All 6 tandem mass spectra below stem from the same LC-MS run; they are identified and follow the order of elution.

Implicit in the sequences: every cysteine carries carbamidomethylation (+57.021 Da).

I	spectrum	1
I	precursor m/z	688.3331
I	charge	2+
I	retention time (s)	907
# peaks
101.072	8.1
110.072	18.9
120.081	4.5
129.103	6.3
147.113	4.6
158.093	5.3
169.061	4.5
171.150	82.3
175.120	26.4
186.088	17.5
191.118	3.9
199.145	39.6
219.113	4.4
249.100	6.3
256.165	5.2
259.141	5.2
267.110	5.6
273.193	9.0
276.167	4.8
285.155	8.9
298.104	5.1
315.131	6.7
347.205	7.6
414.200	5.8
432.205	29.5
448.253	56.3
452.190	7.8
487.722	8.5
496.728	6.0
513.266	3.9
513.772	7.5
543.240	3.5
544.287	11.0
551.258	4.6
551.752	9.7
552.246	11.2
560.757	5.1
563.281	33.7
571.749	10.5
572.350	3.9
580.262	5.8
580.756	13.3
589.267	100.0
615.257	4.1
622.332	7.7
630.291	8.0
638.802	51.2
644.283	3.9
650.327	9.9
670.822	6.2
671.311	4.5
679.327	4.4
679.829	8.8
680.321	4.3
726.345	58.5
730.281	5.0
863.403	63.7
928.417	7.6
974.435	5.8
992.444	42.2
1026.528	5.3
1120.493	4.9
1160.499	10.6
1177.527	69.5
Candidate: VVGQEHYDTATR (99%)
Labelled peaks:
* 589.27 = y10²⁺
* 171.15 = a2
* 1177.53 = y10
* 863.40 = y7
* 726.35 = y6
* 448.25 = y4
* 638.80 = y11²⁺
* 992.44 = y8
* 199.15 = b2
* 563.28 = y5
* 432.21 = y7²⁺
* 175.12 = y1
* 110.07 = H immonium
* 186.09 = internal GQ
* 580.76 = y10-NH3²⁺
* 552.25 = y9-NH3²⁺
* 1160.50 = y10-NH3
* 650.33 = b6
* 551.75 = y9-H2O²⁺
* 285.16 = internal VGQ
* 679.83 = precursor-NH3²⁺
* 487.72 = y8-H2O²⁺
* 101.07 = Q immonium
* 630.29 = y11-NH3²⁺
* 452.19 = internal GQEH
* 622.33 = a6
* 928.42 = b8
* 347.21 = y3
* 315.13 = internal GQE
* 249.10 = internal EH-H2O
* 496.73 = y8²⁺
* 414.20 = internal VGQE
* 580.26 = y10-H2O²⁺
* 974.44 = y8-H2O
* 267.11 = internal EH
* 158.09 = y1-NH3
* 259.14 = y2-NH3
* 256.17 = b3
* 560.76 = y9²⁺
* 276.17 = y2
* 679.33 = precursor-H2O²⁺
* 513.27 = b5

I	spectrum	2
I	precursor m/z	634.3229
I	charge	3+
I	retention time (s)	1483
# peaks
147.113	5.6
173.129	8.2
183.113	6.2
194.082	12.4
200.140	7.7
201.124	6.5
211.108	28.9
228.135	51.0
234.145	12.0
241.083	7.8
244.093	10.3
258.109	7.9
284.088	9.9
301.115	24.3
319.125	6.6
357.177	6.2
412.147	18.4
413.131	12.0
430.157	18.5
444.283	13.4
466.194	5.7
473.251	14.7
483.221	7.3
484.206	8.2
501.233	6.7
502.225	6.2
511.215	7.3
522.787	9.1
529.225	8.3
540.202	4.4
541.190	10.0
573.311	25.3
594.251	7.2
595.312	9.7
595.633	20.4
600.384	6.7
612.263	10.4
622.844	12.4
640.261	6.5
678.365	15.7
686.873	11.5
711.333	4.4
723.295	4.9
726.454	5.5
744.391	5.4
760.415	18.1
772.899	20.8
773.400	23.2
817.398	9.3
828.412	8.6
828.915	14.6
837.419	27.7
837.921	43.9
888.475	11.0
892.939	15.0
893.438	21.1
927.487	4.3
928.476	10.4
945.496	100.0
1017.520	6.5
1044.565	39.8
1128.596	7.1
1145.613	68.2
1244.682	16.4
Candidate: VQEGDQVTVGQCRPLSK (99%)
Labelled peaks:
* 945.50 = y8
* 1145.61 = y10
* 228.14 = b2
* 837.92 = y15²⁺+i
* 1044.57 = y9
* 211.11 = b2-NH3
* 837.42 = y15²⁺
* 573.31 = y10²⁺
* 301.12 = internal GDQ
* 773.40 = y14²⁺+i
* 893.44 = y16-NH3²⁺+i
* 772.90 = y14²⁺
* 430.16 = internal QEGD
* 760.42 = y6
* 1244.68 = y11
* 678.37 = y12-NH3²⁺
* 892.94 = y16-NH3²⁺
* 473.25 = y8²⁺
* 828.92 = y15-H2O²⁺+i
* 444.28 = y4
* 622.84 = y11²⁺
* 234.15 = y2
* 686.87 = y12²⁺
* 888.48 = y7
* 928.48 = y8-NH3
* 244.09 = internal DQ
* 522.79 = y9²⁺
* 828.41 = y15-H2O²⁺
* 529.23 = b5
* 173.13 = internal VT-CO
* 258.11 = internal QE
* 200.14 = a2
* 511.22 = b5-H2O
* 1128.60 = y10-NH3
* 501.23 = a5
* 600.38 = y5
* 201.12 = internal VT
* 640.26 = b6-NH3
* 357.18 = b3
* 183.11 = internal VT-H2O
* 147.11 = y1
* 744.39 = y13²⁺
* 927.49 = y8-H2O

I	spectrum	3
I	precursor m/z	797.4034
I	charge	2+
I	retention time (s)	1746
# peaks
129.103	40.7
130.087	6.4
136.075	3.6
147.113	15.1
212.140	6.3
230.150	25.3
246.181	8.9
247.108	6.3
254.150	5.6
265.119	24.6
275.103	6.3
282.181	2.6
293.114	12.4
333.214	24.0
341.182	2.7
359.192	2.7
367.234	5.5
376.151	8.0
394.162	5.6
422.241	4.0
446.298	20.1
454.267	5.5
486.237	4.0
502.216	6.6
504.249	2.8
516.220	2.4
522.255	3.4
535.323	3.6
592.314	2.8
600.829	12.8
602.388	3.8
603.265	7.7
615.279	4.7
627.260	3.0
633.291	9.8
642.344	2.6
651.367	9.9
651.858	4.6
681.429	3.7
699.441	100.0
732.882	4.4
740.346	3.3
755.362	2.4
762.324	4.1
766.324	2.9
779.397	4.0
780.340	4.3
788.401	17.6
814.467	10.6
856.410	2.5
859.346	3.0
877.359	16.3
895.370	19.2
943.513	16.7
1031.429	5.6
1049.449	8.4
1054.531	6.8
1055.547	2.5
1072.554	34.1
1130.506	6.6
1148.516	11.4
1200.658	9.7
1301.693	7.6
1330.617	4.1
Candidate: EYTKEEDPGVLSVK (99%)
Labelled peaks:
* 699.44 = y7
* 129.10 = y1-H2O
* 1072.55 = y10
* 230.15 = internal TK
* 265.12 = a2
* 333.21 = y3
* 446.30 = y4
* 895.37 = b7
* 788.40 = precursor-H2O²⁺
* 943.51 = y9
* 877.36 = b7-H2O
* 147.11 = y1
* 600.83 = y11²⁺
* 293.11 = b2
* 1148.52 = b10
* 814.47 = y8
* 633.29 = b5-H2O
* 1200.66 = y11
* 246.18 = y2
* 1049.45 = b9
* 376.15 = b3-H2O
* 1301.69 = y12
* 502.22 = internal KEED
* 1130.51 = b10-H2O
* 130.09 = y1-NH3
* 212.14 = internal TK-H2O
* 275.10 = b2-H2O
* 254.15 = internal PGV
* 394.16 = b3
* 1031.43 = b9-H2O
* 454.27 = internal PGVLS
* 367.23 = internal PGVL
* 732.88 = y13²⁺
* 780.34 = b6
* 1330.62 = b12-H2O
* 602.39 = y6
* 681.43 = y7-H2O
* 136.08 = Y immonium
* 522.26 = b4
* 504.25 = b4-H2O
* 592.31 = y11-NH3²⁺
* 341.18 = internal TKE-H2O
* 359.19 = internal TKE
* 642.34 = y12-H2O²⁺
* 516.22 = b9-H2O²⁺

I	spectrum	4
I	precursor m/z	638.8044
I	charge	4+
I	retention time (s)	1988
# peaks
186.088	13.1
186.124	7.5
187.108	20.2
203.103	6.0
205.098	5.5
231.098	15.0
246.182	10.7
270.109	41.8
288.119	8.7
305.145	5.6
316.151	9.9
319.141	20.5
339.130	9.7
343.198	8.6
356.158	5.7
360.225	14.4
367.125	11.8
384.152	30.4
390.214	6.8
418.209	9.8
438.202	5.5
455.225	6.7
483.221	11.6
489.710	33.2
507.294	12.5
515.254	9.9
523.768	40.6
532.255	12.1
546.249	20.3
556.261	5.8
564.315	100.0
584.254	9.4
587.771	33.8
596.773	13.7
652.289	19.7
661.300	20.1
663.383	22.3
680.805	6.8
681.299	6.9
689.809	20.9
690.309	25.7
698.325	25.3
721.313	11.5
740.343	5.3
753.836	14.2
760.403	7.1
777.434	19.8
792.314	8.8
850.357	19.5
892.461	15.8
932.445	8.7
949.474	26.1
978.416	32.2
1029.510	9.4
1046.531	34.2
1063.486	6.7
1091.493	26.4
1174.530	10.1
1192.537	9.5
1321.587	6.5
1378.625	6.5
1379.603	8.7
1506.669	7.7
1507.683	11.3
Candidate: SVEMHHEQLTEGQPGDNVGFNVK (99%)
Labelled peaks:
* 564.32 = y5
* 270.11 = internal PGD
* 523.77 = y10²⁺
* 1046.53 = y10
* 587.77 = b10-H2O²⁺
* 489.71 = b8²⁺
* 978.42 = b8
* 384.15 = internal PGDN
* 1091.49 = b9
* 949.47 = y9
* 690.31 = b12²⁺+i
* 663.38 = y6
* 689.81 = b12²⁺
* 319.14 = internal GFN
* 546.25 = b9²⁺
* 187.11 = b2
* 661.30 = b11²⁺
* 777.43 = y7
* 652.29 = b11-H2O²⁺
* 850.36 = b7
* 892.46 = y8
* 231.10 = internal TE
* 360.23 = y3
* 753.84 = b13²⁺
* 596.77 = b10²⁺
* 186.09 = internal GQ
* 507.29 = y4
* 483.22 = internal PGDNV
* 721.31 = b6
* 1507.68 = b13+i
* 246.18 = y2
* 1174.53 = b10-H2O
* 515.25 = y10-NH3²⁺
* 316.15 = b3
* 418.21 = internal NVGF
* 1192.54 = b10
* 584.25 = b5
* 1029.51 = y10-NH3
* 932.45 = y9-NH3
* 288.12 = internal TEG
* 343.20 = y3-NH3
* 1506.67 = b13
* 760.40 = y7-NH3
* 681.30 = b12-NH3²⁺
* 680.81 = b12-H2O²⁺
* 1378.63 = b12
* 1321.59 = b11
* 203.10 = internal TE-CO
* 205.10 = internal GF

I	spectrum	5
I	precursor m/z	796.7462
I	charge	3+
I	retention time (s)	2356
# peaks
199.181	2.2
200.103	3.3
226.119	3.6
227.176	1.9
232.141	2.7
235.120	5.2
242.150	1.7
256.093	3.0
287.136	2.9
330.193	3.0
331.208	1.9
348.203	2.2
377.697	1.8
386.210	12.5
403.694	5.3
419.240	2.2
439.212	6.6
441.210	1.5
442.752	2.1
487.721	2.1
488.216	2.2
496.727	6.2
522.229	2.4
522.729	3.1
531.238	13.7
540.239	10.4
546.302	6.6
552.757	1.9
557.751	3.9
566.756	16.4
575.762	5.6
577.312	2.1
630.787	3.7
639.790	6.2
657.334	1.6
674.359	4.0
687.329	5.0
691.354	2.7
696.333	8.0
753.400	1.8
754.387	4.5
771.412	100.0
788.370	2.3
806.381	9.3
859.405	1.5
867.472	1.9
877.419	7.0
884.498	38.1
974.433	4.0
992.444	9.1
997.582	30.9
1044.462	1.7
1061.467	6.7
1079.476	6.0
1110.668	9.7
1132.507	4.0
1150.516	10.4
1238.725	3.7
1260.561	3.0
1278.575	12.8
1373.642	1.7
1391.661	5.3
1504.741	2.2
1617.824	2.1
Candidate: HPLAGTNDADSAQLIIPQSQVGR (99%)
Labelled peaks:
* 771.41 = y7
* 884.50 = y8
* 997.58 = y9
* 566.76 = b12-H2O²⁺
* 531.24 = b11-H2O²⁺
* 1278.58 = b13
* 386.21 = y7²⁺
* 1150.52 = b12
* 540.24 = b11²⁺
* 1110.67 = y10
* 806.38 = b8
* 992.44 = b10
* 696.33 = b14²⁺
* 877.42 = b9
* 1061.47 = b11-H2O
* 439.21 = b9²⁺
* 546.30 = y5
* 496.73 = b10²⁺
* 639.79 = b13²⁺
* 1079.48 = b11
* 575.76 = b12²⁺
* 1391.66 = b14
* 403.69 = b8²⁺
* 235.12 = b2
* 687.33 = b14-H2O²⁺
* 754.39 = y7-NH3
* 674.36 = y6
* 1132.51 = b12-H2O
* 974.43 = b10-H2O
* 1238.73 = y11
* 630.79 = b13-H2O²⁺
* 226.12 = internal PQ
* 200.10 = internal AQ
* 1260.56 = b13-H2O
* 330.19 = b3-H2O
* 287.14 = internal SAQ
* 691.35 = b7
* 232.14 = y2
* 788.37 = b8-H2O
* 1504.74 = b15
* 419.24 = b4
* 348.20 = b3
* 488.22 = b10-NH3²⁺
* 199.18 = internal LI-CO
* 442.75 = y8²⁺
* 577.31 = b6
* 487.72 = b10-H2O²⁺
* 1617.82 = b16
* 227.18 = internal LI
* 867.47 = y8-NH3
* 331.21 = y3
* 753.40 = y7-H2O
* 377.70 = y7-NH3²⁺
* 242.15 = internal QL
* 1373.64 = b14-H2O
* 657.33 = y6-NH3
* 441.21 = internal PQSQ
* 859.41 = b9-H2O

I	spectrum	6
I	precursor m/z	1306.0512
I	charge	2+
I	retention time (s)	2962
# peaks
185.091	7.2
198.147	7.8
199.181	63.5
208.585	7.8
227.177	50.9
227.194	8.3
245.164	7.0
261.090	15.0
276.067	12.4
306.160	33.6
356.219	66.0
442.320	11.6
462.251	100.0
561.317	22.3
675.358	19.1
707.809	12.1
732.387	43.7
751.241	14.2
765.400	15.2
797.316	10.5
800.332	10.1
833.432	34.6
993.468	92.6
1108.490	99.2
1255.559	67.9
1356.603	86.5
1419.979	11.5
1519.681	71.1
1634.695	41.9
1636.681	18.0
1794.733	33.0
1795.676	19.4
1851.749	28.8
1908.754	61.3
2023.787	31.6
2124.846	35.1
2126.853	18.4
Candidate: LIEMTDGGCDYTFDCTGNVGVMR (99%)
Labelled peaks:
* 462.25 = y4
* 1108.49 = y10
* 993.47 = y9
* 1356.60 = y12
* 1519.68 = y13
* 1255.56 = y11
* 356.22 = b3
* 199.18 = a2
* 1908.75 = y17
* 227.18 = b2
* 732.39 = y7
* 1634.70 = y14
* 2124.85 = y19
* 833.43 = y8
* 306.16 = y2
* 1794.73 = y15
* 2023.79 = y18
* 1851.75 = y16
* 561.32 = y5
* 675.36 = y6
* 261.09 = internal EM
* 276.07 = internal CD

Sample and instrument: The sample was sourced from Fusarium graminearum. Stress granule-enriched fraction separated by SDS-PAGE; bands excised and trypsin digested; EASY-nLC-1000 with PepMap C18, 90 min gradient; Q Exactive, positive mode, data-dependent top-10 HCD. Experimental condition: extract: stress granule-enriched fraction. Enzyme used for proteolysis: trypsin. The data come from Q Exactive.